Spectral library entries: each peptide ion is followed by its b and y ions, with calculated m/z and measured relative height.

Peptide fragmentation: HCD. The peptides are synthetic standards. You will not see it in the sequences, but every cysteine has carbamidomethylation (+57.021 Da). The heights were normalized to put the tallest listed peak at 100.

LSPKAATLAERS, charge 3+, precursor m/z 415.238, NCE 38
106.050 2 y1
201.123 25 b2
231.619 1 y4^2+
262.151 26 y2
391.194 31 y3
462.231 100 y4
473.769 8 y9^2+
497.308 2 b5
522.296 4 y10^2+
568.345 3 b6
575.315 25 y5
669.393 3 b7
676.362 18 y6
747.400 26 y7
818.437 55 y8
946.532 12 y9

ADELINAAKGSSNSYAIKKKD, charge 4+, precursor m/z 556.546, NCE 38
134.045 24 y1
187.071 100 b2
211.143 3 y5^3+
262.140 49 y2
316.114 36 b3
316.211 5 y5^2+
318.187 4 y8^3+
351.729 6 y6^2+
390.235 45 y3
429.198 5 b4
433.261 8 y7^2+
475.928 3 y13^3+
476.777 6 y8^2+
518.330 34 y4
523.286 14 y15^3+
561.300 12 y16^3+
577.314 4 y10^2+
598.995 14 y17^3+
620.830 3 y11^2+
631.414 20 y5
649.341 23 y12^2+
656.325 4 b6
702.451 26 y6
713.388 17 y13^2+
748.907 17 y14^2+
784.426 22 y15^2+
841.447 35 y16^2+
865.514 10 y7
897.989 12 y17^2+
952.546 7 y8
1066.589 3 y9
1240.653 3 y11
1297.675 15 y12

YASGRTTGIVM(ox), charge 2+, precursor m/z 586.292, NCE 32
166.053 100 y1
235.108 11 b2
265.122 48 y2
322.140 2 b3
397.693 1 b8^2+
535.262 3 b5
636.310 2 b6
737.358 3 b7
794.379 22 b8
850.445 3 y8
907.463 73 b9
937.477 29 y9
1006.532 51 b10
1008.514 9 y10

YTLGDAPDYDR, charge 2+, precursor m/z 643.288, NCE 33
175.119 28 y1
265.118 41 b2
290.146 3 y2
333.148 6 y5^2+
435.224 1 b4
453.209 37 y3
511.233 2 y9^2+
550.251 2 b5
568.236 6 y4
665.289 70 y5
736.326 87 y6
833.368 2 b8
851.353 26 y7
908.374 100 y8
1021.458 71 y9
1122.506 11 y10

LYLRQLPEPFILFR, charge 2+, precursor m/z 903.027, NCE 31
175.119 57 y1
277.155 30 b2
322.187 7 y2
390.239 5 b3
435.271 11 y3
507.293 4 b8^2+
546.340 38 b4
548.355 5 y4
555.819 12 b9^2+
629.353 20 b10^2+
674.398 15 b5
685.895 10 b11^2+
708.411 9 y11^2+
742.437 8 b12^2+
764.954 8 y12^2+
787.482 30 b6
792.477 93 y6
921.519 4 y7
1013.578 81 b8
1018.572 100 y8
1131.656 23 y9
1257.699 18 b10
1259.715 31 y10
1370.783 13 b11
1483.867 8 b12
1630.936 8 b13

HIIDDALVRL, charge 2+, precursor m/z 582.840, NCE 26
132.102 1 y1
251.150 53 b2
288.203 1 y2
364.234 6 b3
479.261 3 b4
517.293 8 b9^2+
571.393 8 y5
594.288 4 b5
665.325 2 b6
686.420 8 y6
778.409 2 b7
801.446 18 y7
914.531 100 y8
1027.615 19 y9

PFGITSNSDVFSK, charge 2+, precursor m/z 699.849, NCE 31
147.113 11 y1
234.145 31 y2
245.128 59 b2
302.150 100 b3
381.213 33 y3
415.234 28 b4
480.282 20 y4
492.735 2 y9^2+
516.282 8 b5
549.277 1 y10^2+
595.309 6 y5
603.314 2 b6
651.322 5 y12^2+
682.341 12 y6
717.357 2 b7
796.384 13 y7
883.416 33 y8
919.416 11 b9
984.463 88 y9
1018.484 6 b10
1097.547 11 y10
1154.569 74 y11
1165.552 2 b11
1301.637 26 y12

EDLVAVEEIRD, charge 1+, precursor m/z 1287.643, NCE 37
245.077 79 b2
290.146 14 y2
358.161 100 b3
403.230 60 y3
457.229 36 b4
528.266 41 b5
532.273 21 y4
627.335 10 b6
661.315 6 y5
930.489 9 y8
1043.573 63 y9
1154.605 17 b10
1158.600 9 y10